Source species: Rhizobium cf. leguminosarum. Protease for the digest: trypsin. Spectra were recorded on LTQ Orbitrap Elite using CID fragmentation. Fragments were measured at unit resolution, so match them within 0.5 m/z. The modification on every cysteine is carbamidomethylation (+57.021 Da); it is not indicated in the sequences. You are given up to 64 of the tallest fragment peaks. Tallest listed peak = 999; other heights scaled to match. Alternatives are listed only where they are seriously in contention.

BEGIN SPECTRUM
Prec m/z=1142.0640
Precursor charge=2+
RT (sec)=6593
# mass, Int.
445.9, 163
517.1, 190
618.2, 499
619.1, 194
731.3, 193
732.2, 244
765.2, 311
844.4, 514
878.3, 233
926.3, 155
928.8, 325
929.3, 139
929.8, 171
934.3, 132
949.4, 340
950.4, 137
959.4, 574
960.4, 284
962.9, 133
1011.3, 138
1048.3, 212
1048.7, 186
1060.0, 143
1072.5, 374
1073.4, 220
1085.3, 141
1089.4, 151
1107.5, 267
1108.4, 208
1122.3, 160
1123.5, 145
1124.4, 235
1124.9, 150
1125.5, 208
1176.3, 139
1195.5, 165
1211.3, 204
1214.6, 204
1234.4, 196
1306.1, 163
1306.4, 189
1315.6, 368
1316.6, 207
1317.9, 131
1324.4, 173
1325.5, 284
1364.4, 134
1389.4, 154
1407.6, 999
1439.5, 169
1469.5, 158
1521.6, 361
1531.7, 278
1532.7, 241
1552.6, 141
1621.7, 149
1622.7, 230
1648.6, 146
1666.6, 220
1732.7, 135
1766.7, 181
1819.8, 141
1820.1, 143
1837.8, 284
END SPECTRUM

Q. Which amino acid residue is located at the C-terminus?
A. Arginine (R).

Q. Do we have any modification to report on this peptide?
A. Nope.

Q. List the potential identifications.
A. CYVEAESETAALDLLTAGLTR (high, 99%)

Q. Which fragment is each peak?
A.
- y4, 445.9
- y5 +A, 517.1
- y6 +T, 618.2
- y7 +L, 731.3
- y8 +L, 844.4
- y9 +D, 959.4
- y10 +L, 1072.5
- y12 +AA, 1214.6
- y13 +T, 1315.6
- y15 +SE, 1531.7
- b11, 1211.3
- b12 +L, 1324.4
- b13 +D, 1439.5
- b14 +L, 1552.6
- b16 +LT, 1766.7
- b17 +A, 1837.8
- b10-H2O, 1122.3
- b12-H2O, 1306.4
- b17-H2O, 1819.8
- y6 isotope, 619.1
- y9 isotope, 960.4
- y10 isotope, 1073.4
- y13 isotope, 1316.6
- y15 isotope, 1532.7

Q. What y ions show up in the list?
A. y4, y5, y6, y7, y8, y9, y10, y12, y13 and y15.

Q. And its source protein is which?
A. mannose-1-phosphate guanylyltransferase (GR257_12320, A0A7K3VG85, Rhizobium leguminosarum), residues 446 to 466 (other genes whose proteins hold it: 1).

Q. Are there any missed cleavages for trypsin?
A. There are none.